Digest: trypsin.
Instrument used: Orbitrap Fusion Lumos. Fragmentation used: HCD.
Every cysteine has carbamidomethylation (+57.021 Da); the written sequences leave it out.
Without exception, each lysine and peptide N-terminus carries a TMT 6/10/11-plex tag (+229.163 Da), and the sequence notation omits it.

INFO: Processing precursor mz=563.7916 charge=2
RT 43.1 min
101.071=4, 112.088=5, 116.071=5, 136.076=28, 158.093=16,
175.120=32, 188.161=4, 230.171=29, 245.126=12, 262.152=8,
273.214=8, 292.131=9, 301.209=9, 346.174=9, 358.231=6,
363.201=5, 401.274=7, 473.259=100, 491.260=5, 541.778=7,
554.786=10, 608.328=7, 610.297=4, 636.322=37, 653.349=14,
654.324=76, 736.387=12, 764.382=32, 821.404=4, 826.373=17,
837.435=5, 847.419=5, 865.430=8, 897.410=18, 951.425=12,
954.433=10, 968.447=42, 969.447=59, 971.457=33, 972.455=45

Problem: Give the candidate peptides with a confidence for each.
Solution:
  AGDYQTSR: secure

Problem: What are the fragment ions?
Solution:
* 101.07 = Q immonium
* 112.09 = R-NH3 immonium
* 136.08 = Y immonium
* 158.09 = y1-NH3
* 175.12 = y1
* 230.17 = whole tag
* 245.13 = y2-NH3
* 262.15 = y2
* 273.21 = a1
* 292.13 = internal YQ
* 301.21 = b1
* 346.17 = y3-NH3
* 358.23 = b2
* 363.20 = y3
* 473.26 = b3
* 491.26 = y4
* 554.79 = parent-H2O²⁺
* 608.33 = a4
* 636.32 = b4
* 654.32 = y5
* 736.39 = a5
* 764.38 = b5
* 826.37 = y7
* 837.44 = a6
* 847.42 = b6-H2O
* 865.43 = b6

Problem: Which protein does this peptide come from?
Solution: Extracellular solute-binding protein family 5 (Dhaf_3016, B8FZX8), residues 436 to 443.

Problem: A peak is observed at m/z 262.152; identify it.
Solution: The ion y2 gives the peak at m/z 262.152; it corresponds to the last 2 residues (SR), charge 1+.

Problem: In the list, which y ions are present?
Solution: y1, y2, y3, y4, y5 and y7.